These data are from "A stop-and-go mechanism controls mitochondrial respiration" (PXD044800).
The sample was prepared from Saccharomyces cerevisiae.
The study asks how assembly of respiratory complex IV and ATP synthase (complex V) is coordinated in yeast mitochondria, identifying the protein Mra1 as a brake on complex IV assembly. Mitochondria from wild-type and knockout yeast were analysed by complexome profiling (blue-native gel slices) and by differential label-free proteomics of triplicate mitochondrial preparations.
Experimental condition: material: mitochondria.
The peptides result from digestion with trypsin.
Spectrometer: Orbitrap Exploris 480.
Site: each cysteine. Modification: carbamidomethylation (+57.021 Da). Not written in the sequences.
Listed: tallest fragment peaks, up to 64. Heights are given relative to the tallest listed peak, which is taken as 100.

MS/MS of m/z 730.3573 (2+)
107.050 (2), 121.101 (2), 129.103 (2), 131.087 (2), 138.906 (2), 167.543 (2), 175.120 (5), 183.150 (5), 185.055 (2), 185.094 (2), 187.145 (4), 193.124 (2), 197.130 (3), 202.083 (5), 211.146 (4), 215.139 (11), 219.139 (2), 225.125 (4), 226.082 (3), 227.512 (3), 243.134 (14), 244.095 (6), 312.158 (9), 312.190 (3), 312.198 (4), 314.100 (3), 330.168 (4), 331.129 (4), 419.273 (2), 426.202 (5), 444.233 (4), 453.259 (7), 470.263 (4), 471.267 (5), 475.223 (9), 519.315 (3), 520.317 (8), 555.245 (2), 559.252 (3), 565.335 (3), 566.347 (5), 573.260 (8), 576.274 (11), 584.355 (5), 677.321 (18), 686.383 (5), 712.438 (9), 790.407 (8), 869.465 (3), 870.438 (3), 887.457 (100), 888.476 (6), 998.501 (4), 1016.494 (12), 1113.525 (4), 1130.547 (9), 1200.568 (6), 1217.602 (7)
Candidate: [+27.9949]-TISNEPLTTGNER (prob. 85%)
PTMs: formylation on the N-terminus; Calculated mass: 1458.6951 Da; Mass error: +3.4 ppm; Cleavages seen: 9 of 12; Taxon: Saccharomyces cerevisiae; Observed mass: 1458.700 Da; Residues whose order the peaks leave open: T1-I2, G10-E12
Peak identities: 175.120 y1+ | 475.223 y4+ | 576.274 y5+ | 677.321 y6+ | 790.407 y7+ | 887.457 y8+ | 444.233 y8++ | 1016.494 y9+ | 1130.547 y10+ | 243.134 b2+ | 330.168 b3+ | 559.252 y5-NH3+ | 870.438 y8-NH3+ | 998.501 y9-H2O+ | 1113.525 y10-NH3+ | 225.125 b2-H2O+ | 312.158 b3-H2O+ | 426.202 b4-H2O+ | 555.245 b5-H2O+ | 215.139 a2+ | 183.150 internal-PL-CO | 202.083 internal-SN | 211.146 internal-PL | 226.082 internal-NE-H2O | 244.095 internal-NE | 312.190 internal-PLT | 470.263 internal-PLTTG